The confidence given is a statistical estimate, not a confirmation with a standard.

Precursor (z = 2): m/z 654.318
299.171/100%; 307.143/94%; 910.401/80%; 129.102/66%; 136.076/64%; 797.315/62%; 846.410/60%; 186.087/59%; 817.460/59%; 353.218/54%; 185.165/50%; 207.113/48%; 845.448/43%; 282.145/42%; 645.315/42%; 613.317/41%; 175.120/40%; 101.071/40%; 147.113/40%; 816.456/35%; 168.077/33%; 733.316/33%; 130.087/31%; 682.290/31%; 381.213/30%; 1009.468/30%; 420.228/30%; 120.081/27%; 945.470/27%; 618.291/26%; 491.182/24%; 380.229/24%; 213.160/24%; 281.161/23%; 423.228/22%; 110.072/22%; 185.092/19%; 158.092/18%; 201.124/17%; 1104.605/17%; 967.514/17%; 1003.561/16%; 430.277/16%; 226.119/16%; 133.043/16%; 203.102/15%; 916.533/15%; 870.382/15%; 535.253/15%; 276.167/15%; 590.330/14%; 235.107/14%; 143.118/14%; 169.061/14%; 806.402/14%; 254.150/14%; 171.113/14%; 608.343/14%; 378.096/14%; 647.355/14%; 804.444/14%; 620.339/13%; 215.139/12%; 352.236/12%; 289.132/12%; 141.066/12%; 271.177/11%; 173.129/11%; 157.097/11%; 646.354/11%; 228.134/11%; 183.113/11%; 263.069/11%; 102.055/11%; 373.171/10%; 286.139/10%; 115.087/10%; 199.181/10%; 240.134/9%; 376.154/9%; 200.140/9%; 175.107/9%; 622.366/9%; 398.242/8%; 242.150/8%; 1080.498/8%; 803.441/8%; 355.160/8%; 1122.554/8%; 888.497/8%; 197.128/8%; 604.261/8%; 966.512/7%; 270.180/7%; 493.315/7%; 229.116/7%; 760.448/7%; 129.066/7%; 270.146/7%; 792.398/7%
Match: QGLVLDM[+15.9949]DIC[+57.0215]K
Assignment confidence: 0.99
Not ruled out: none close
Matched intensity: 49%
Backbone bonds with an ion: 9 of 10
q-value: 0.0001
From protein: Xylose import ATP-binding protein XylG (xylG, Q2RGX2)
Protein's organism: Moorella thermoacetica
Order taken from the database: Q1-G2
Marked peaks:
a(1) 101.071
y(1)-H2O 129.102
y(1)-NH3 130.087
Imm-C(cam) 133.043
y(1) 147.113
a(2) 158.092
b(2)-H2O 168.077
b(2)-NH3 169.061
b(2) 186.087
GLV internal 270.180
a(3) 271.177
b(3)-H2O 281.161
b(3)-NH3 282.145
y(2)-H2O 289.132
b(3) 299.171
y(2) 307.143
LDM[+15.9949] internal 376.154
DM[+15.9949]D internal 378.096
b(4)-H2O 380.229
b(4)-NH3 381.213
b(4) 398.242
y(3) 420.228
LDM[+15.9949]D internal 491.182
b(5)-H2O 493.315
y(4) 535.253
b(6)-H2O 608.343
y(5)-CH4SO 618.291
prec-H2O^2+ 645.315
y(5) 682.290
y(6)-CH4SO 733.316
y(6) 797.315
y(7) 910.401
y(8)-CH4SO 945.470
y(8) 1009.468
y(9) 1122.554

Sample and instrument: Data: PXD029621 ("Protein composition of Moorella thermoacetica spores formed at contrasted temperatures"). Derived from Moorella thermoacetica ATCC 39073. Spores lysed by bead beating, proteins given a short SDS-PAGE migration and in-gel trypsin digestion; nanoLC C18 75-min gradient on a Q Exactive Plus, data-dependent HCD, label-free spectral counting. Recorded for this sample: strain: ATCC 39073; material: spores; treatment: sporulation at 55 °C; medium: meat liver agar; extract: total spore protein extract. Proteins were proteolysed with trypsin. Tandem mass spectra were obtained on Exactive Plus by means of HCD fragmentation.